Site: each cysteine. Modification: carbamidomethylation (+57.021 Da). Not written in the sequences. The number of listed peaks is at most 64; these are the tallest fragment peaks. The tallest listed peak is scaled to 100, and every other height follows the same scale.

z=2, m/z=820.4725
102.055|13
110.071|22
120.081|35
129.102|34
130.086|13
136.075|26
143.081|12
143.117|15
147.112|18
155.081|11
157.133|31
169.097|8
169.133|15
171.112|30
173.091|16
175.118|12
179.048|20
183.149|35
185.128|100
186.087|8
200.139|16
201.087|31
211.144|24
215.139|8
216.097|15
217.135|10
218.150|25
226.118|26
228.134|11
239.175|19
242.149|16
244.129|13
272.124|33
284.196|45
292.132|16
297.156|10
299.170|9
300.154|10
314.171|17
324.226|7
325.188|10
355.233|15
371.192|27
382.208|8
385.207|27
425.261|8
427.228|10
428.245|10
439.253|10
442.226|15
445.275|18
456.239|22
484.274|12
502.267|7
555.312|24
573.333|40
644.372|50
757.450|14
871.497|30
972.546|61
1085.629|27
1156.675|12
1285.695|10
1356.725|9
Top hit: LAVAEAITNIAGANIAK 99%
PTMs: none; Error: -0.0 ppm; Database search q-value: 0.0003; Neutral mass: 1638.930 Da; Residues the ladder does not order: L1-A2, G12-A13, N14-I15
Identified fragments:
| m/z | ion |
|---|---|
| 102.055 | imm E |
| 129.102 | y1-H2O |
| 130.086 | y1-NH3 |
| 143.117 | int AV-CO |
| 147.112 | y1 |
| 157.133 | a2 |
| 171.112 | int AV |
| 173.091 | int AE-CO |
| 185.128 | b2 |
| 186.087 | int AN |
| 200.139 | y2-H2O |
| 201.087 | int AE |
| 215.139 | int IT |
| 216.097 | int TN |
| 218.150 | y2 |
| 228.134 | int NI |
| 242.149 | int AVA |
| 272.124 | int AEA |
| 284.196 | b3 |
| 299.170 | int NIA |
| 300.154 | int VAE |
| 314.171 | int EAI |
| 355.233 | b4 |
| 371.192 | int AVAE |
| 385.207 | int AEAI |
| 428.245 | y4-NH3 |
| 445.275 | y4 |
| 484.274 | b5 |
| 555.312 | b6 |
| 573.333 | y6 |
| 644.372 | y7 |
| 757.450 | y8 |
| 871.497 | y9 |
| 972.546 | y10 |
| 1085.629 | y11 |
| 1156.675 | y12 |

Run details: Protein cleavage by trypsin. The mass spectrometer used for acquisition was Q Exactive. Processing: isotope clusters collapsed and converted to charge 1; other peaks left as measured.